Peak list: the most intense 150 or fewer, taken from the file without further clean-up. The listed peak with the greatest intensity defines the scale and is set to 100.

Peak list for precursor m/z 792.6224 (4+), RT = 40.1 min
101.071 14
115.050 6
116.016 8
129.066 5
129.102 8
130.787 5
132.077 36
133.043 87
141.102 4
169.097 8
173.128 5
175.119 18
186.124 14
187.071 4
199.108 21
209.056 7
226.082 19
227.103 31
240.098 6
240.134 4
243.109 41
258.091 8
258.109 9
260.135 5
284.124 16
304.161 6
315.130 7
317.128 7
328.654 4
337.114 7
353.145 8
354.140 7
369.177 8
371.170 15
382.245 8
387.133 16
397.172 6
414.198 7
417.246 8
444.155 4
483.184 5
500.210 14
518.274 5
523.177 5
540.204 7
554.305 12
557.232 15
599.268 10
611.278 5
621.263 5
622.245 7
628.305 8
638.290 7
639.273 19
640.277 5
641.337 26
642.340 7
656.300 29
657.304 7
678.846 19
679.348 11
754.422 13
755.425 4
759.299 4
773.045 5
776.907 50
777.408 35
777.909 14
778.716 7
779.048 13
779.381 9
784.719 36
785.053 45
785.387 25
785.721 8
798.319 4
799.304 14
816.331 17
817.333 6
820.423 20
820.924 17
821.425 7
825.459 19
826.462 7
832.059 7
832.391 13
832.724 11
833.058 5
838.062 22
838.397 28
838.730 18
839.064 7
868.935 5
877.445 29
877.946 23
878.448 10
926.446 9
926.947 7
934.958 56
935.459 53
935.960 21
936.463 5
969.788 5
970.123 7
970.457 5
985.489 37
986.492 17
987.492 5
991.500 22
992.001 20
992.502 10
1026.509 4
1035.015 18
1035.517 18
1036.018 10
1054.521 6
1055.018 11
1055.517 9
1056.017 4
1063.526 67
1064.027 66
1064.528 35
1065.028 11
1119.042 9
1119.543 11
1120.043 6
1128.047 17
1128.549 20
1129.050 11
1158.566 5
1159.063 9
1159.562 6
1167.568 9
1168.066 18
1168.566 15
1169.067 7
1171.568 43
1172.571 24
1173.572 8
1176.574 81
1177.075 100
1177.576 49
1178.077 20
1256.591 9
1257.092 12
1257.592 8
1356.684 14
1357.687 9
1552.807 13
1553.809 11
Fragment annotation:
175.119 y1
304.161 y2
417.246 y3
554.305 y4
641.337 y5
754.422 y6
825.459 y7
985.489 y8
1171.568 y9
1356.684 y10
678.846 y10++
1552.807 y12
776.907 y12++
518.274 y12+++
820.423 y13++
877.445 y14++
934.958 y15++
991.500 y16++
1035.015 y17++
1063.526 y18++
1128.047 y19++
1176.574 y20++
784.719 y20+++
1256.591 y21++
838.062 y21+++
243.109 b2
371.170 b3
500.210 b4
557.232 b5
656.300 b6
816.331 b7
868.935 y14-NH3++
926.446 y15-NH3++
1026.509 y17-NH3++
1054.521 y18-H2O++
1055.018 y18-NH3++
1119.042 y19-H2O++
1167.568 y20-H2O++
1168.066 y20-NH3++
226.082 b2-NH3
354.140 b3-NH3
483.184 b4-NH3
540.204 b5-NH3
638.290 b6-H2O
639.273 b6-NH3
798.319 b7-H2O
799.304 b7-NH3
628.305 a6
187.071 int(EG)
199.108 int(PE-CO)
227.103 int(PE)
240.098 int(QE-H2O)
258.091 int(C[Carbamidomethyl]P)
258.109 int(QE)
284.124 int(PEG)
315.130 int(QEG)
317.128 int(GVC[Carbamidomethyl])
382.245 int(PVK[Carbamidomethyl])
387.133 int(C[Carbamidomethyl]PE)
414.198 int(QEGV)
444.155 int(C[Carbamidomethyl]PEG)
599.268 int(PEGSID)
101.071 immonium Q
133.043 immonium C(cam)
640.277 b6-NH3 iso1
642.340 y5 iso1
657.304 b6 iso1
679.348 y10++ iso1
755.425 y6 iso1
777.408 y12++ iso1
777.909 y12++ iso2
785.053 y20+++ iso1
785.387 y20+++ iso2
785.721 y20+++ iso3
817.333 b7 iso1
820.924 y13++ iso1
821.425 y13++ iso2
826.462 y7 iso1
838.397 y21+++ iso1
838.730 y21+++ iso2
839.064 y21+++ iso3
877.946 y14++ iso1
878.448 y14++ iso2
926.947 y15-NH3++ iso1
935.459 y15++ iso1
935.960 y15++ iso2
936.463 y15++ iso3
986.492 y8 iso1
987.492 y8 iso2
992.001 y16++ iso1
992.502 y16++ iso2
1035.517 y17++ iso1
1036.018 y17++ iso2
1055.517 y18-NH3++ iso1
1056.017 y18-NH3++ iso2
1064.027 y18++ iso1
1064.528 y18++ iso2
1065.028 y18++ iso3
1119.543 y19-H2O++ iso1
1120.043 y19-H2O++ iso2
1128.549 y19++ iso1
1129.050 y19++ iso2
1168.566 y20-NH3++ iso1
1169.067 y20-NH3++ iso2
1172.571 y9 iso1
1173.572 y9 iso2
1177.075 y20++ iso1
1177.576 y20++ iso2
1178.077 y20++ iso3
1257.092 y21++ iso1
1257.592 y21++ iso2
1357.687 y10 iso1
1553.809 y12 iso1
Proposed sequence: NQQEGVC[Carbamidomethyl]PEGSIDNSPVK[Carbamidomethyl]WC[Carbamidomethyl]ALSHLER
Assignment confidence: highly likely, 90%
Mods: carbamidomethylation on C7, carbamidomethylation on K18 and carbamidomethylation on C20 | Elemental formula: C132H207N41O46S2 | Calculated monoisotopic mass: 3166.4560 Da | Precursor error: +1.4 ppm | Share of listed intensity explained: 88% | Bonds covered: 24 of 26 | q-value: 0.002

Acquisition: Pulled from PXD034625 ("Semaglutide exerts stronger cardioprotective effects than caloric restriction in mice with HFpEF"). The sample is from Mus musculus. The sample: material: blood plasma. Protein cleavage by trypsin. Fragmentation by HCD.